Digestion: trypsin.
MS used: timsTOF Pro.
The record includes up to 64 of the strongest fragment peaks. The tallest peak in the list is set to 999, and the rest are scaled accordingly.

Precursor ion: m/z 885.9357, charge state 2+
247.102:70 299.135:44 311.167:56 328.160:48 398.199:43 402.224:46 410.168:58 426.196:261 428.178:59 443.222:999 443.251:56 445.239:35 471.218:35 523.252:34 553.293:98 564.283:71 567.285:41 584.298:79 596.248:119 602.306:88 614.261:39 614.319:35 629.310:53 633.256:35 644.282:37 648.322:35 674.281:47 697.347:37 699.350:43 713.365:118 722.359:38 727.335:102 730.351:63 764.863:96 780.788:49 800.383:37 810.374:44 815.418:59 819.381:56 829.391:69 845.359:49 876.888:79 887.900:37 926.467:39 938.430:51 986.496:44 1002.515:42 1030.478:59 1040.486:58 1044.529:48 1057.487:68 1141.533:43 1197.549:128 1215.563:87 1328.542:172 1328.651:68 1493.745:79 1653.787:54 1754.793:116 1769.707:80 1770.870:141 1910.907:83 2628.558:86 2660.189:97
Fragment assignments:
| m/z | ion |
|---|---|
| 247.10 | y2 +NN |
| 443.22 | y4 +PV |
| 815.42 | y8 |
| 1044.53 | y10 +TQ |
| 428.18 | b3 +YYT |
| 614.26 | b4 +W |
| 727.34 | b5 +I |
| 1057.49 | b8 +TQT |
| 1215.56 | b10 +TG |
| 1328.65 | b11 +I |
| 328.16 | y3-H2O |
| 426.20 | y4-NH3 |
| 697.35 | y7-NH3 |
| 926.47 | y9-NH3 |
| 410.17 | b3-H2O |
| 596.25 | b4-H2O |
| 810.37 | b6-H2O |
| 938.43 | b7-H2O |
| 1040.49 | b8-NH3 |
| 1141.53 | b9-NH3 |
| 1197.55 | b10-H2O |
| 299.14 | a2 |
| 699.35 | a5 |
| 311.17 | int(PVN) |
Sequence: YYTWITQTTGIPVNN
How sure: secure
Mods: none
Calculated mass: 1769.8625 Da
Precursor error: -3.2 ppm
Bond coverage: 8 of 14
Protein match: Coagulation factor IX (f9b, A0A8C9X3N9)
Protein positions: 512-526
Measured neutral mass: 1769.857 Da
Stretches of unproven order: Y1-T3, T6-Q7, T9-G10, P12-V13